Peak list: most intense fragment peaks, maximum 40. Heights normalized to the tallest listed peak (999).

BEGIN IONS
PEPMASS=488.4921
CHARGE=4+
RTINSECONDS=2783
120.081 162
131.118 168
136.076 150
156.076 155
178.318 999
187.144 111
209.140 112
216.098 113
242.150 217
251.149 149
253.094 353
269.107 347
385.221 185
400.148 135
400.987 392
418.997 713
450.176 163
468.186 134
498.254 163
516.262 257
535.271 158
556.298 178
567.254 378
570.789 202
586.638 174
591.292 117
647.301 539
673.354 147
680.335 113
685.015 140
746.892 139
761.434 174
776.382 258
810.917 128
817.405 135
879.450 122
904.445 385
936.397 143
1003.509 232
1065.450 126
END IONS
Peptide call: DHTNVLMHVQGYFRPH
Confidence: 0.99
Alternative assignments: none found
PTMs: none | Formula: C87H127N27O23S | Precursor mass error: +3.8 ppm | Share of listed intensity explained: 31% | Bond coverage: 10 of 15 | Termini: one end was not made by the enzyme | Order taken from the database: D1-H2, T3-N4, G11-Y12, F13-P15
Marked peaks:
y1 156.076
y4 556.298
y6 776.382
y7 904.445
y8 1003.509
y9^2+ 570.789
b2 253.094
b4 468.186
b5 567.254
b6 680.335
b4-18 450.176
imm F 120.081
imm Y 136.076

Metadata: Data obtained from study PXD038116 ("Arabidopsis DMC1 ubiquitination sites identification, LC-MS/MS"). Sample details: organism: Arabidopsis thaliana; material: recombinant DMC1 protein purified from Escherichia coli; treatment: in vitro ubiquitination assay. Digestion: trypsin. The data come from Orbitrap Fusion Lumos.